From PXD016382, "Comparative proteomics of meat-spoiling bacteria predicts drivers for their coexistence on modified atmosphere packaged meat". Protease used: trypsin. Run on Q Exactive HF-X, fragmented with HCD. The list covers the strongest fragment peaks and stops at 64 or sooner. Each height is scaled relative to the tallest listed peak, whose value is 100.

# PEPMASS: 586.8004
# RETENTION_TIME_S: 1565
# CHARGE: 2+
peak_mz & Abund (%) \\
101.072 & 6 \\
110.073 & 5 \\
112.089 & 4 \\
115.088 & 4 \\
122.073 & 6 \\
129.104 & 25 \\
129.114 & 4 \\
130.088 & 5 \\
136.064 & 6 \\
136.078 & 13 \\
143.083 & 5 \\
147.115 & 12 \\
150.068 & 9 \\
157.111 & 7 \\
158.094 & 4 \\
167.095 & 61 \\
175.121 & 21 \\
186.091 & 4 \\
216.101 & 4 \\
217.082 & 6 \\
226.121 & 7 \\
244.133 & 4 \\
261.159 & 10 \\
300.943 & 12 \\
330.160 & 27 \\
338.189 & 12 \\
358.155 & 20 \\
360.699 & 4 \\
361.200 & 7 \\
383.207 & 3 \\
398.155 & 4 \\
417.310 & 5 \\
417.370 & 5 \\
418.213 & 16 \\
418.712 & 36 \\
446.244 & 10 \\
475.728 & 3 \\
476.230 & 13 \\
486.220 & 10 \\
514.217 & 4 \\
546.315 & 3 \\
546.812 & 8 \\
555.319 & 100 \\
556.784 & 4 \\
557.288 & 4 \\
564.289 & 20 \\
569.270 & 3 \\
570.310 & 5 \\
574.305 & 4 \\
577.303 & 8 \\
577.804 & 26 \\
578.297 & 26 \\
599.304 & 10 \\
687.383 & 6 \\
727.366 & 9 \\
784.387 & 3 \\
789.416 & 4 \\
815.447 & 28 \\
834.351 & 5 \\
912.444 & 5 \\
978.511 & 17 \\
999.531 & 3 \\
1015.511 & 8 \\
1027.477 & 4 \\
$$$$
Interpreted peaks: y_1+ = 147.115 | y_2+ = 261.159 | y_4+ = 446.244 | y_5+ = 574.305 | y_6+ = 687.383 | y_8+ = 815.447 | y_9+ = 978.511 | b_2+ = 358.155 | b_4+ = 486.220 | b_5+ = 599.304 | b_6+ = 727.366 | b_7+ = 784.387 | b_8+ = 912.444 | y_1-H2O+ = 129.104 | y_1-NH3+ = 130.088 | y_2-NH3+ = 244.133 | a_1+ = 167.095 | a_2+ = 330.160 | precursor-H2O++ = 577.804 | precursor-NH3++ = 578.297 | imm. Q = 101.072 | imm. H = 110.073 | imm. Y = 136.078
Hits:
1) H[+57.0215]YGALQGQNK (uncertain)
2) [+57.0215]-HYGALQGQNK (outside chance)
Precursor neutral mass: 1171.586 Da